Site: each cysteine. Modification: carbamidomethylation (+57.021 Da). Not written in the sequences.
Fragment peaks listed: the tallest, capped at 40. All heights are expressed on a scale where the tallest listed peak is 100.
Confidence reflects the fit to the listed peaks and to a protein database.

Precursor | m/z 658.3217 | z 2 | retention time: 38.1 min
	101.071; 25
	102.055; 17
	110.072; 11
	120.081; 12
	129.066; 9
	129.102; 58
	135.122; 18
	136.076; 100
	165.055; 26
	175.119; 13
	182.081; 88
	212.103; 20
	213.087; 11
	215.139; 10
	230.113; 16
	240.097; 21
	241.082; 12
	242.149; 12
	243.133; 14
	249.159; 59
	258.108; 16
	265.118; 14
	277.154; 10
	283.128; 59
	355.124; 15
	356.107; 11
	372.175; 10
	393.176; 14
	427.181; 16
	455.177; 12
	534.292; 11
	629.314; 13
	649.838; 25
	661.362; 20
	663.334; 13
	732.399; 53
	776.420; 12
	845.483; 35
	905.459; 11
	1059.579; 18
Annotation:
- y1 +Y, 182.081
- y2 +T, 283.128
- b2 +LY, 277.154
- b4 +KE, 534.292
- b5 +E, 663.334
- b6 +L, 776.420
- b7 +E, 905.459
- y2-18, 265.118
- y3-18, 393.176
- a2, 249.159
- QT-18 internal, 212.103
- EL-28 internal, 215.139
- QT internal, 230.113
- EQ-18 internal, 240.097
- EL internal, 243.133
- EQ internal, 258.108
- EEL internal, 372.175
- immonium Q, 101.071
- immonium E, 102.055
- immonium Y, 136.076
Ranked matches: {"LYKEELEQTY": "near certain"}
Modifications: none | Elemental formula: C60H90N12O21 | Error: -4.2 ppm | Bonds covered: 7 of 9 | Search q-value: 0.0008 | Protein's organism: Mus musculus | Residues whose order the peaks leave open: L1-Y2, K3-E4

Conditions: The sample under study is from Mus musculus. The sample: treatment: pulsed SILAC heavy lysine diet. Digestion enzyme: trypsin. The method of fragmentation was HCD.